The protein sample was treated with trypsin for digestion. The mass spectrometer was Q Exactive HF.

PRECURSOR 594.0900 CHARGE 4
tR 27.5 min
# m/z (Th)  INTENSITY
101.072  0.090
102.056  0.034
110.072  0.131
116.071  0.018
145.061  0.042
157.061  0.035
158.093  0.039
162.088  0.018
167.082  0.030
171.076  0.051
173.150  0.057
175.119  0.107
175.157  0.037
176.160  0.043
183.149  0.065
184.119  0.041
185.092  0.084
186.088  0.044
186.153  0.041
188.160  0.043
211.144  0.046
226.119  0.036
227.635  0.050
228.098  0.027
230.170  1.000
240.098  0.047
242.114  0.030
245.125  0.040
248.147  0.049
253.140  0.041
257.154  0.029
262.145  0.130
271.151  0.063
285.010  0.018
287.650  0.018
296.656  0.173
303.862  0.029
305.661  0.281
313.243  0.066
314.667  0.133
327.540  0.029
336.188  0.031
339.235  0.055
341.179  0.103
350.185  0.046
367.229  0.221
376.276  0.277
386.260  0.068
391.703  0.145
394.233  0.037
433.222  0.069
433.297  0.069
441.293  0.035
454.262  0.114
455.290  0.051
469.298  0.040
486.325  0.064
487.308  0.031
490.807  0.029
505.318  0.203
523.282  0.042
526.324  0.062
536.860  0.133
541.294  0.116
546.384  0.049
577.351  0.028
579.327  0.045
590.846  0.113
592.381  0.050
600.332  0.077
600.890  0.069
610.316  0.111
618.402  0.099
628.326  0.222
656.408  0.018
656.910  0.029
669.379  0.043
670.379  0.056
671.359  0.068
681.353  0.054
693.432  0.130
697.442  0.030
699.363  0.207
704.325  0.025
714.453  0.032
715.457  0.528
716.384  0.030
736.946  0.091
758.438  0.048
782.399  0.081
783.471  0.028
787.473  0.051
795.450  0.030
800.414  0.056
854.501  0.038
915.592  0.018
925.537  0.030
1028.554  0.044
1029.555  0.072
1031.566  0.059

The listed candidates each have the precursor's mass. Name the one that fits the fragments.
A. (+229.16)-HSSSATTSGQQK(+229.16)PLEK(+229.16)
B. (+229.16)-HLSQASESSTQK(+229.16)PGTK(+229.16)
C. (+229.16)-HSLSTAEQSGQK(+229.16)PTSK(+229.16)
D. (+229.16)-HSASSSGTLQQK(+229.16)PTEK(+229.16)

Choice A ((+229.16)-HSSSATTSGQQK(+229.16)PLEK(+229.16)). Matched ions (b and y): 20 for A, 3 for B, 5 for C and 9 for D.

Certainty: 99%
Ion assignments: cleaved tag = 230.170, y4+ = 715.457, b4-H2O++ = 305.661, y1+ = 376.276, b4+ = 628.326, b1+ = 367.229, b5+ = 699.363, y2+ = 505.318, b6-H2O++ = 391.703, b4++ = 314.667, y5++ = 536.860, immonium H = 110.072, y8++ = 693.432, b3-H2O++ = 262.145, b3+ = 541.294, b2+ = 454.262, b4-H2O+ = 610.316, b5-H2O++ = 341.179, y3+ = 618.402, y9++ = 736.946, immonium Q = 101.072, b6-H2O+ = 782.399, a4+ = 600.332, y6++ = 600.890, int PL-CO = 183.149, int QK(+229.16) = 486.325, b3++ = 271.151, b6+ = 800.414, a1+ = 339.235, b5-H2O+ = 681.353, y10++ = 787.473, y6-NH3++ = 592.381, b2++ = 227.635, b5++ = 350.185, int PL = 211.144, int GQ = 186.088, b3-H2O+ = 523.282, int SG = 145.061, b1++ = 184.119, int GQ-CO = 158.093, immonium E = 102.056, y2-H2O+ = 487.308, y4-H2O+ = 697.442, y7-NH3++ = 656.408